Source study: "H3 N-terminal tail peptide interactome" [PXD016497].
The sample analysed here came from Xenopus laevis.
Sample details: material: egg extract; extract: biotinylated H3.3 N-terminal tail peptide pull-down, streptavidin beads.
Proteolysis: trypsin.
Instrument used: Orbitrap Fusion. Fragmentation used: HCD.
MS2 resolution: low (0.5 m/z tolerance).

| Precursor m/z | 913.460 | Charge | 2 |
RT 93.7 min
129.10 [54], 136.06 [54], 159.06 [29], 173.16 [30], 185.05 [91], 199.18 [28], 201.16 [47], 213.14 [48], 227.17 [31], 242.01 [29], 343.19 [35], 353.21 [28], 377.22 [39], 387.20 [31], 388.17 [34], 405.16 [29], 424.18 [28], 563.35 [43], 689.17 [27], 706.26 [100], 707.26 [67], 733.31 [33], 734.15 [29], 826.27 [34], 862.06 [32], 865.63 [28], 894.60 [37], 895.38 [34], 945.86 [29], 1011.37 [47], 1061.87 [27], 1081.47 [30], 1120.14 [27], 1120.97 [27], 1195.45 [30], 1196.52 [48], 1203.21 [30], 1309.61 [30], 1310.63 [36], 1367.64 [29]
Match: FGISILDWSTPQGNYK (90%)
Modified residues: none; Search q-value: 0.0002; Protein: TRPM8 channel-associated factor homolog (LOC108711268, A0A1L8GZZ1); Measured neutral mass: 1824.905 Da
Fragment assignments:
129.10: y1-H2O
136.06: imm Y
159.06: imm W
377.22: a4
387.20: b4-H2O
405.16: b4
424.18: y3
706.26: y6
894.60: y8
1195.45: y10